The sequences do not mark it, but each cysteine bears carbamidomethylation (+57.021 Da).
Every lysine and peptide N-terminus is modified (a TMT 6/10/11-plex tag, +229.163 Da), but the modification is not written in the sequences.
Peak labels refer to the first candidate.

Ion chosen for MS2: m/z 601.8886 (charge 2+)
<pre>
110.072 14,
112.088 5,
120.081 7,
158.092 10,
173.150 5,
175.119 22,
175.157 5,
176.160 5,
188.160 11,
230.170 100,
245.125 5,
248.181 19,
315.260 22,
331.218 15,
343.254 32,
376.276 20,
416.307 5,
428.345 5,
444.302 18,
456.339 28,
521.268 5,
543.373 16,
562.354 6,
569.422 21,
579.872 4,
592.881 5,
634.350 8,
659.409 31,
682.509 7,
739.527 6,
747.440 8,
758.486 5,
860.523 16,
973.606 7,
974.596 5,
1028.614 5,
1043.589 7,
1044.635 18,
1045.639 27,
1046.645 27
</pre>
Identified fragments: 112.09 (immonium R-NH3), 158.09 (y1-NH3), 175.12 (y1), 230.17 (tag ion), 245.13 (y2-NH3), 315.26 (a1), 343.25 (b1), 428.35 (a2), 456.34 (b2), 521.27 (y5), 569.42 (b3), 592.88 (prec-H2O++), 634.35 (y6), 682.51 (b4), 739.53 (b5), 747.44 (y7), 860.52 (y8)
Likeliest peptide: LLIIGTTSR
Estimated confidence: 99%
Calculated monoisotopic mass: 1201.7597 Da
Mass error: +2.4 ppm
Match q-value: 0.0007
Protein: Vesicle-fusing ATPase (NSF, P46459)
Location: 640-648
Organism: Homo sapiens
Observed mass: 1201.763 Da
Order not fixed by the main ion series: T6-S8

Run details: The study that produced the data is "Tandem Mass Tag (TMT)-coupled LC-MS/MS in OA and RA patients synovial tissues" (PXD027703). Species sampled: Homo sapiens. Proteolysis was carried out with trypsin. Instrument: Q Exactive, HCD.